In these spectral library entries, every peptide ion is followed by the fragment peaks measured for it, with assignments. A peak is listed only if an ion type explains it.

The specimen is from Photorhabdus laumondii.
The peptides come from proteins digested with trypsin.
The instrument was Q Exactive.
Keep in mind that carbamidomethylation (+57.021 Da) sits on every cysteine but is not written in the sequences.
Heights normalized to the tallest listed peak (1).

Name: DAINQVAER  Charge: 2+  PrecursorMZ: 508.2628
72.082 : 0.046 (imm V)
84.045 : 0.011 (imm E-H2O)
86.097 : 1.000 (imm L/I)
87.056 : 0.014 (imm N)
88.040 : 0.081 (a1)
101.071 : 0.021 (imm Q)
157.134 : 0.029 (int. AI-CO)
159.077 : 0.218 (a2)
175.119 : 0.125 (y1)
185.129 : 0.013 (int. AI)
187.072 : 0.244 (b2)
200.139 : 0.011 (int. IN-CO)
228.135 : 0.063 (int. IN)
243.109 : 0.059 (int. NQ)
272.161 : 0.029 (a3)
282.145 : 0.014 (b3-H2O)
292.661 : 0.013 (y5-H2O++)
300.156 : 0.073 (b3)
304.162 : 0.039 (y2)
342.177 : 0.020 (int. NQV)
356.193 : 0.024 (int. INQ)
358.174 : 0.012 (y3-NH3)
358.687 : 0.015 (y6++)
375.199 : 0.206 (y3)
406.717 : 0.012 (y7-NH3++)
414.199 : 0.023 (b4)
415.231 : 0.025 (y7++)
474.268 : 0.194 (y4)
525.231 : 0.014 (b5-NH3)
542.257 : 0.018 (b5)
584.313 : 0.012 (y5-H2O)
585.300 : 0.028 (y5-NH3)
602.326 : 0.171 (y5)
699.343 : 0.089 (y6-NH3)
716.369 : 0.631 (y6)
812.427 : 0.022 (y7-NH3)
829.453 : 0.107 (y7)
Certainty: 0.99

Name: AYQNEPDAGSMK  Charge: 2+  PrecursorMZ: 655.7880
101.071 : 0.471 (imm Q)
102.055 : 0.070 (imm E)
129.103 : 0.139 (y1-H2O)
130.087 : 0.042 (y1-NH3)
136.076 : 0.595 (imm Y)
147.113 : 0.108 (y1)
207.113 : 0.780 (a2)
226.082 : 0.091 (int. NE-H2O)
235.107 : 0.225 (b2)
243.109 : 0.110 (int. QN)
244.093 : 0.043 (int. NE)
278.154 : 0.059 (y2)
292.129 : 0.115 (int. YQ)
341.146 : 0.029 (int. NEP)
353.165 : 0.109 (y7++)
354.142 : 0.036 (int. QNE-H2O)
363.166 : 0.106 (b3)
365.185 : 0.054 (y3)
372.152 : 0.065 (int. QNE)
404.196 : 0.028 (y4-H2O)
422.206 : 0.149 (y4)
428.176 : 0.045 (int. PDAGS)
460.182 : 0.031 (b4-NH3)
477.207 : 0.043 (b4)
493.245 : 0.294 (y5)
529.733 : 0.267 (y10-H2O++)
538.736 : 0.037 (y10++)
606.250 : 0.086 (b5)
608.271 : 0.083 (y6)
687.312 : 0.055 (y7-H2O)
705.324 : 1.000 (y7)
816.357 : 0.091 (y8-H2O)
834.367 : 0.180 (y8)
931.385 : 0.060 (y9-NH3)
948.409 : 0.457 (y9)
1058.458 : 0.044 (y10-H2O)
1059.443 : 0.227 (y10-NH3)
1076.470 : 0.102 (y10)
Certainty: 0.99